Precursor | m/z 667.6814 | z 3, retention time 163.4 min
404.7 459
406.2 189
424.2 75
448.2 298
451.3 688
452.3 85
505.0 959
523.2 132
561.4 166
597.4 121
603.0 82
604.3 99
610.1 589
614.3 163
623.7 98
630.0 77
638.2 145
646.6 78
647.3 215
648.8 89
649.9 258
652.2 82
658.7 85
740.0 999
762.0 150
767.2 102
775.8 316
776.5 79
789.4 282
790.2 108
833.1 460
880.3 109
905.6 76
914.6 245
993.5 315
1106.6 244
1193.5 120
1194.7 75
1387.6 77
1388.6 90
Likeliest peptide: [Acetyl]-MYSVEDLLISHGYK[TMTpro] (almost certain)
PTMs: acetylation on the N-terminus and a TMTpro tag on K14
Formula: C85[13C]7H142N18[15N]2O27S
Intensity explained: 82%
Backbone bonds with an ion: 12 of 13
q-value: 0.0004
Protein's organism: Homo sapiens
Neutral mass: 2000.022 Da
Residues whose order the peaks leave open: H11-G12
Peak identities: y4^2+ = 404.7; b3-18 or y8-18^3+ = 406.2; b3 = 424.2; y5^2+ = 448.2; y1 = 451.3; y1 iso1 = 452.3; y6^2+ = 505.0; b4 = 523.2; y7^2+ = 561.4; b10^2+ = 597.4; y13^3+ = 610.1; y2 = 614.3; b5 = 652.2; y10^2+ = 740.0; b6 = 767.2; b13^2+ = 775.8; y11^2+ = 789.4; y12^2+ = 833.1; b7 = 880.3; y13-18^2+ = 905.6; y13^2+ = 914.6; b8 = 993.5; b9 = 1106.6; b10 = 1193.5; b10 iso1 = 1194.7; b12 = 1387.6

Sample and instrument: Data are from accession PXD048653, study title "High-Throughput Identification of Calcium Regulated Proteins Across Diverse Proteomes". This one is from Homo sapiens. Experimental condition: strain: HEK293T; material: cell lysate, soluble fraction after heating; treatment: thermal gradient 42-62 °C (PISA); fraction: 3. Enzyme used for proteolysis: trypsin. Instrument: Orbitrap Eclipse (fragmentation by CID). Fragment masses are of low resolution, good to about 0.5 m/z.